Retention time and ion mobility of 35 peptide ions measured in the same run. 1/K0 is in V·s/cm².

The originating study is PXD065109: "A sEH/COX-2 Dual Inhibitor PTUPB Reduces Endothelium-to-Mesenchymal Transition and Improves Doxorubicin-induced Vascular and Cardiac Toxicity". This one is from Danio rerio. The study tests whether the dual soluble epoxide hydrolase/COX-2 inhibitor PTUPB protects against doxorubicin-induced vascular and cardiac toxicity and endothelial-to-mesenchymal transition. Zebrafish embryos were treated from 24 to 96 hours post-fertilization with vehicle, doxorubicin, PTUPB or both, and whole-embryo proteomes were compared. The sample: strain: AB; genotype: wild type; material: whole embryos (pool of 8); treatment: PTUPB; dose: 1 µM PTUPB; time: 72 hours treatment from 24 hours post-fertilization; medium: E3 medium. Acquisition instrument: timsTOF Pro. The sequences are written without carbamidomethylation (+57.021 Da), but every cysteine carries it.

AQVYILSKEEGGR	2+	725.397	29.9	0.981
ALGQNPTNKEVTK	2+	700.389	20.5	0.955
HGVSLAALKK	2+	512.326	25.5	0.828
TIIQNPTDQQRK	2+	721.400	23.7	0.979
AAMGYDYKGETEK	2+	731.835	23.7	1.007
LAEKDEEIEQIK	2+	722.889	26.8	0.995
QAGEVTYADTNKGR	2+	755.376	20.3	0.995
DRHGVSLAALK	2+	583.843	28.4	0.868
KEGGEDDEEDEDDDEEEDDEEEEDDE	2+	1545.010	21.1	1.263
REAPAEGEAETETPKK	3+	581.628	18.9	0.847
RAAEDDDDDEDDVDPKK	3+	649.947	18.7	0.814
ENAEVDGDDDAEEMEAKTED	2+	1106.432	35.2	1.160
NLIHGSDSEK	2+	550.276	19.1	0.871
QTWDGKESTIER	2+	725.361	24.4	0.974
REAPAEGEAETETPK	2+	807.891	20.3	1.011
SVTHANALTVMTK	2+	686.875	29.5	0.945
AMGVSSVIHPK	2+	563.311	29.6	0.888
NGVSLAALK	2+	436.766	34.2	0.755
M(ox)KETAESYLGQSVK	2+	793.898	27.8	1.027
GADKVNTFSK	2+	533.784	19.9	0.833
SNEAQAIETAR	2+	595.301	23.4	0.860
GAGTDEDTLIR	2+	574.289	27.6	0.856
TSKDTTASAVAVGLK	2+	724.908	28.0	0.993
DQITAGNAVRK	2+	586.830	20.7	0.893
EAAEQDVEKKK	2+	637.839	15.6	0.894
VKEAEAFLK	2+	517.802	27.6	0.834
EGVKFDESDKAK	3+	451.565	21.0	0.739
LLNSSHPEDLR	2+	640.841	25.9	0.924
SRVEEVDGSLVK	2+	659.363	26.9	0.934
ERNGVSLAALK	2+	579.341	30.1	0.866
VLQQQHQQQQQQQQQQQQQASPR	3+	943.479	18.6	0.938
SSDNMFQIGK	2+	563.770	34.7	0.837
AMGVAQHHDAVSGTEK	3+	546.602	19.7	0.824
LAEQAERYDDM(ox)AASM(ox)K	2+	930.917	23.1	1.124
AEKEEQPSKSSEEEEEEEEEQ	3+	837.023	19.3	0.878